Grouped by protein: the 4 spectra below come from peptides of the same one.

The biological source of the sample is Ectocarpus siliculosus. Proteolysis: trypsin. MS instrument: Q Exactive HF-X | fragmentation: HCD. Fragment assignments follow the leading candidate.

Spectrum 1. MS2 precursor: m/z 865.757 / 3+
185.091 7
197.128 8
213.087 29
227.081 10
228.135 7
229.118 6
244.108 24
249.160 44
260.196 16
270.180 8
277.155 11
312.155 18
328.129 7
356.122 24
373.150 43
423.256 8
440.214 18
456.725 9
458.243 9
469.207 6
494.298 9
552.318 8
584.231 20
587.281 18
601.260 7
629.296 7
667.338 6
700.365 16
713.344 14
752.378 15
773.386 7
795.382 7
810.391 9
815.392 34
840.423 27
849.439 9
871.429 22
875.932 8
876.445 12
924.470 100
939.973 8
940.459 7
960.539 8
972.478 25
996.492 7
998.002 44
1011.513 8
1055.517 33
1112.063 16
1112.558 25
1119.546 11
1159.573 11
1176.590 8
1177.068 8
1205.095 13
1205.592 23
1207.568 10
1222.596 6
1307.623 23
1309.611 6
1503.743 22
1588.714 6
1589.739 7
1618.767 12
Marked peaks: 260.196 [y_2]; 423.256 [y_3]; 494.298 [y_4]; 752.378 [y_6]; 849.439 [y_7]; 996.492 [y_8]; 1222.596 [y_10]; 840.423 [y_14²⁺]; 875.932 [y_15²⁺]; 924.470 [y_16²⁺]; 998.002 [y_17²⁺]; 1055.517 [y_18²⁺]; 1112.063 [y_19²⁺]; 1176.590 [y_20²⁺]; 1205.095 [y_21²⁺]; 244.108 [b_2]; 373.150 [b_3]; 601.260 [b_5]; 1205.592 [y_10-NH3]; 229.118 [int. ID]; 249.160 [int. YI-CO]; 277.155 [int. YI]; 1112.558 [y_19²⁺ M+1]
Ranked matches:
1. WGEIDFPAPFGRPEFPEEAYIK (confidence 99%)

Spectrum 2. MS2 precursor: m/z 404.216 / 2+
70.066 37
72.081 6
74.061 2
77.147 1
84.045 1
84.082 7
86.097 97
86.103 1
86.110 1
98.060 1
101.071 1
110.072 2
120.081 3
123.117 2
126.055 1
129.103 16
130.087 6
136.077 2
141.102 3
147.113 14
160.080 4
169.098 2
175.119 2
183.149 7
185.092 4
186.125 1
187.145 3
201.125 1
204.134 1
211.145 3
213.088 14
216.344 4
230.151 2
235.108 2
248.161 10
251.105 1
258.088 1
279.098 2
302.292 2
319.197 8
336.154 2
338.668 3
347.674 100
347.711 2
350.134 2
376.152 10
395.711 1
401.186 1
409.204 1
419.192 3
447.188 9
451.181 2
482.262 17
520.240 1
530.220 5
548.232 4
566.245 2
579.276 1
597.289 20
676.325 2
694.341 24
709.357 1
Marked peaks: 147.113 [y_1]; 248.161 [y_2]; 319.197 [y_3]; 482.262 [y_4]; 597.289 [y_5]; 694.341 [y_6]; 347.674 [y_6²⁺]; 211.145 [b_2]; 129.103 [y_1-H2O]; 130.087 [y_1-NH3]; 230.151 [y_2-H2O]; 579.276 [y_5-H2O]; 676.325 [y_6-H2O]; 338.668 [y_6-H2O²⁺]; 183.149 [a_2]; 185.092 [int. PD-CO]; 213.088 [int. PD]; 235.108 [int. YA]; 251.105 [int. DY-CO]; 279.098 [int. DY]; 336.154 [int. YAT]; 350.134 [int. DYA]; 376.152 [int. PDY]; 447.188 [int. PDYA]; 451.181 [int. DYAT]; 548.232 [int. PDYAT]; 70.066 [P immonium]; 74.061 [T immonium]; 84.082 [K-NH3 immonium]; 86.097 [L/I immonium]; 136.077 [Y immonium]
Ranked matches:
1. LPDYATK (confidence 99%)

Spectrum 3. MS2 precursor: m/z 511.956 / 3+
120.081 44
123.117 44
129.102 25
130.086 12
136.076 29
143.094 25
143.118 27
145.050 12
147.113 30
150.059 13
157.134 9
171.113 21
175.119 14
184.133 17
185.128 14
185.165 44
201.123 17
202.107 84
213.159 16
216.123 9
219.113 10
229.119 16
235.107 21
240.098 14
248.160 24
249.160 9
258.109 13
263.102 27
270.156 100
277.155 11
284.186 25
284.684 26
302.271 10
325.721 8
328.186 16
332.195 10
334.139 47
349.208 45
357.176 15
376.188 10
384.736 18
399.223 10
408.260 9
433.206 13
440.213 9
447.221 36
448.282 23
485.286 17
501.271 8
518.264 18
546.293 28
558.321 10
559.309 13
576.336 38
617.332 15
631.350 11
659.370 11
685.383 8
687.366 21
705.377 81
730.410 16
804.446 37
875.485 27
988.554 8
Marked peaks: 147.113 [y_1]; 248.160 [y_2]; 349.208 [y_3]; 576.336 [y_5]; 705.377 [y_6]; 804.446 [y_7]; 875.485 [y_8]; 213.159 [b_2]; 328.186 [b_3]; 546.293 [b_5]; 659.370 [b_6]; 730.410 [b_7]; 129.102 [y_1-H2O]; 130.086 [y_1-NH3]; 558.321 [y_5-H2O]; 559.309 [y_5-NH3]; 687.366 [y_6-H2O]; 185.165 [a_2]; 332.195 [int. FAL]; 334.139 [int. DFA]; 357.176 [int. VEQ]; 376.188 [int. LDF]; 447.221 [int. LDFA]; 120.081 [F immonium]
Ranked matches:
1. VLDFALAVEQVTTK (confidence 99%)

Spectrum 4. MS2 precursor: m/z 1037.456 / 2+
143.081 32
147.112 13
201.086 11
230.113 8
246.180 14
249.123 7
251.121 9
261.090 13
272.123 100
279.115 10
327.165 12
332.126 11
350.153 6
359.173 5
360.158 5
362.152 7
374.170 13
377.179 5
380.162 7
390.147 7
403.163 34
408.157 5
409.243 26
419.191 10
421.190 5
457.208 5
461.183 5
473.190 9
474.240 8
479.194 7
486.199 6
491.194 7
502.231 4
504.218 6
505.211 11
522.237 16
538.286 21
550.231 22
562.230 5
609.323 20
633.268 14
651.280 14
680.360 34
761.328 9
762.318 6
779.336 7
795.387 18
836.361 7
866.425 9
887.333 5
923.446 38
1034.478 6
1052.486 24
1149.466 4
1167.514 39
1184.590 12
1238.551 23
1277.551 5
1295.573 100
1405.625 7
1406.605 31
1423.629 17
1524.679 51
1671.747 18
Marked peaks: 147.112 [y_1]; 246.180 [y_2]; 409.243 [y_3]; 538.286 [y_4]; 609.323 [y_5]; 680.360 [y_6]; 795.387 [y_7]; 866.425 [y_8]; 923.446 [y_9]; 1052.486 [y_10]; 1167.514 [y_11]; 1238.551 [y_12]; 1295.573 [y_13]; 1423.629 [y_14]; 1524.679 [y_15]; 1671.747 [y_16]; 143.081 [b_2]; 272.123 [b_3]; 403.163 [b_4]; 550.231 [b_5]; 651.280 [b_6]; 779.336 [b_7]; 836.361 [b_8]; 1034.478 [y_10-H2O]; 1277.551 [y_13-H2O]; 1405.625 [y_14-H2O]; 1406.605 [y_14-NH3]; 633.268 [b_6-H2O]; 761.328 [b_7-H2O]; 762.318 [b_7-NH3]; 522.237 [a_5]; 201.086 [int. AE]; 230.113 [int. TQ]; 249.123 [int. FT]; 251.121 [int. MF-CO]; 261.090 [int. EM]; 279.115 [int. MF]; 332.126 [int. AEM]; 359.173 [int. FTQ-H2O]; 362.152 [int. MFT-H2O]; 377.179 [int. FTQ]; 380.162 [int. MFT]; 390.147 [int. EMF-H2O]; 408.157 [int. EMF]; 479.194 [int. AEMF]
Ranked matches:
1. AAEMFTQGADEGADAAEYVK (confidence 99%)

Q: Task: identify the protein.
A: ATP-citrate synthase (Esi_0175_0014, D7FN48).

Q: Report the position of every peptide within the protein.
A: WGEIDFPAPFGRPEFPEEAYIK (240-261), LPDYATK (883-889), AAEMFTQGADEGADAAEYVK (943-962), VLDFALAVEQVTTK (1004-1017).

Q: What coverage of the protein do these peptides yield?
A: covered=63; length=1098 residues; coverage=6%